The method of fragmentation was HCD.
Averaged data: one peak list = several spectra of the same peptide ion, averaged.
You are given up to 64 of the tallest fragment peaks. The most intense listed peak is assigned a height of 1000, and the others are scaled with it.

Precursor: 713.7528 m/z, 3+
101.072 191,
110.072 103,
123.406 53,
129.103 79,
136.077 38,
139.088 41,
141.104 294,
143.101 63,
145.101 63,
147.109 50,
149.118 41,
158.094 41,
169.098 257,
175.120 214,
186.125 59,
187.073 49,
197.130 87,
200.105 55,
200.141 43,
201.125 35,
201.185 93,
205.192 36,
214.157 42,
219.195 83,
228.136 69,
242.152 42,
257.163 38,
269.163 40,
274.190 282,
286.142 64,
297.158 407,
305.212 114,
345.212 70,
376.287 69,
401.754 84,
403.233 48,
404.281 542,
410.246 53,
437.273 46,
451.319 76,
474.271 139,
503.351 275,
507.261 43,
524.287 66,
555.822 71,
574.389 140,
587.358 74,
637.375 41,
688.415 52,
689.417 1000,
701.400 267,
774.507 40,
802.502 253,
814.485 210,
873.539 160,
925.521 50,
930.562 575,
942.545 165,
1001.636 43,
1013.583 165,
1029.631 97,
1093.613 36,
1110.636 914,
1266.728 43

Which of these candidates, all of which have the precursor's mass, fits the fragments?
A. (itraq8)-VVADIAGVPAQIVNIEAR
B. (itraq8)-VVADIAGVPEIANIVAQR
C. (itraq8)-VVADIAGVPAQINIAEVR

(itraq8)-VVADIAGVPAQINIAEVR, listed as C. b and y ions that find a matching peak: 16 for A, 13 for B and 20 for C.

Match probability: 0.99
Ions assigned:
- 175.120: y1
- 274.190: y2
- 403.233: y3
- 474.271: y4
- 587.358: y5
- 701.400: y6
- 814.485: y7
- 942.545: y8
- 1013.583: y9
- 1110.636: y10
- 555.822: y10²⁺
- 1266.728: y12
- 404.281: b1
- 503.351: b2
- 574.389: b3
- 689.417: b4
- 802.502: b5
- 873.539: b6
- 930.562: b7
- 1029.631: b8
- 158.094: y1-NH3
- 257.163: y2-NH3
- 925.521: y8-NH3
- 1093.613: y10-NH3
- 376.287: a1
- 774.507: a5
- 1001.636: a8
- 141.104: int. PA-CO
- 169.098: int. PA
- 187.073: int. AD
- 197.130: int. VP
- 200.105: int. AQ
- 200.141: int. IN-CO
- 214.157: int. QI-CO
- 228.136: int. IN
- 242.152: int. QI
- 286.142: int. VAD
- 297.158: int. PAQ
- 410.246: int. PAQI
- 524.287: int. PAQIN
- 637.375: int. PAQINI
- 101.072: imm(Q)
- 305.212: whole tag